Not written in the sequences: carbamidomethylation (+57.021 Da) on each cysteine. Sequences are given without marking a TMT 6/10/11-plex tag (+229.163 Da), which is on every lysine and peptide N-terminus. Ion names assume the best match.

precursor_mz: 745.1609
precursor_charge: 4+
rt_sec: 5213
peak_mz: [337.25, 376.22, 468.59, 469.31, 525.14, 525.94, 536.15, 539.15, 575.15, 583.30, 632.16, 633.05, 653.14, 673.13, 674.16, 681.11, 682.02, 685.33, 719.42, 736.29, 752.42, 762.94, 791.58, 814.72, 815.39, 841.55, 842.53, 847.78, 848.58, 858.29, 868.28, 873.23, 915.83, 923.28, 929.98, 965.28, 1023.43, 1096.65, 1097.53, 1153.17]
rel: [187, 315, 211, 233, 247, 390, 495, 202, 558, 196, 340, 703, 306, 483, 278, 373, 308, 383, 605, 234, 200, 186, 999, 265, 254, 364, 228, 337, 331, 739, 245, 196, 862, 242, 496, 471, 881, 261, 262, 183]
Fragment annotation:
1023.43  b16++
915.83  y13++
858.29  y12++
575.15  b8++
536.15  y2
673.13  y3
965.28  y14++
841.55  b13++
376.22  y1
674.16  y3 13C
814.72  y11++ or b19+++
1096.65  b17++
525.14  b7++
868.28  b20+++
923.28  b14++
468.59  b6++
337.25  y3++
1153.17  b18++
Likeliest peptide: RPLVLQLVN(+0.98)STTEYAEFLHCK (0.50) / RPLVLQ(+0.98)LVNSTTEYAEFLHCK (0.25) / R(+0.98)PLVLQLVNSTTEYAEFLHCK (0.05)
The site of the modification is ambiguous.
Measured neutral mass: 2976.614 Da

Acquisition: In terms of species, the sample is from Mus musculus. The digestion used trypsin. Fragmentation type: CID. Low-resolution MS/MS; allow 0.5 m/z on fragment masses.